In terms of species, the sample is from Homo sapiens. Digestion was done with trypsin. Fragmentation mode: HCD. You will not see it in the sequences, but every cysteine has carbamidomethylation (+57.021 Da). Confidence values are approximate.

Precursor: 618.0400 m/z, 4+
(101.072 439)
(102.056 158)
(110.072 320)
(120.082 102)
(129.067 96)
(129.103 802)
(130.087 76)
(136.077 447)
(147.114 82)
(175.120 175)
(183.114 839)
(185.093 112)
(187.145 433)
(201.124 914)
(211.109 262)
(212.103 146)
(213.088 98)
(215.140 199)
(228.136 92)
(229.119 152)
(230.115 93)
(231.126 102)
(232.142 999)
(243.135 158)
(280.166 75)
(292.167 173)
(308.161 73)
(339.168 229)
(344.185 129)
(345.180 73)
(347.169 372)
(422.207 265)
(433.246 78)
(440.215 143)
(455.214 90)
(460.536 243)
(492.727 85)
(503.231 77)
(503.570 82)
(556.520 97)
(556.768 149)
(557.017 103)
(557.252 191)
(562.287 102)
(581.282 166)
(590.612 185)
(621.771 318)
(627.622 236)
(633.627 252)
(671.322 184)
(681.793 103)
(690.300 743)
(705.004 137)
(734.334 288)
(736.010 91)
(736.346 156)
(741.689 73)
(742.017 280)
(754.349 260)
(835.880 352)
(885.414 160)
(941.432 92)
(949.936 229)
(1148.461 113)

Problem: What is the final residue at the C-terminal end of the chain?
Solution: Arginine (R)

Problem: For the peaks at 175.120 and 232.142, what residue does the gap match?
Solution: The peaks are 57.022 apart, matching glycine (G) with residue mass 57.021.

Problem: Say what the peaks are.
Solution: y(2) (232.142), a(2) (201.124), y(11)^2+ (690.300), imm Y (136.077), imm Q (101.072), internal TI-CO (187.145), y(3) (347.169), y(13)^2+ (835.880), imm H (110.072), y(10)^2+ (621.771), b(2)-H2O (211.109), y(12)^2+ (754.349), y(15)^3+ (633.627), y(11)^3+ (460.536), y(15)^2+ (949.936), b(3)-H2O (339.168), internal TI (215.140), y(9)^2+ (557.252), y(14)^3+ (590.612), y(16)^3+ (671.322), y(1) (175.120), internal YK (292.167), y(5) (581.282), y(14)^2+ (885.414), internal IE (243.135), a(1) (102.056), b(2) (229.119), internal QT-H2O (212.103), b(4)-H2O (440.215), y(17)^3+ (705.004), internal TIE (344.185), y(11)-NH3^2+ (681.793), internal QT (230.115), y(15)-NH3^2+ (941.432), internal VQ (228.136), y(8)^2+ (492.727), y(12)^3+ isotope (503.570), y(12)^3+ (503.231)

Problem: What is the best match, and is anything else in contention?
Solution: EVQTIEVYKHEECSRPHN(deam)GR - fairly high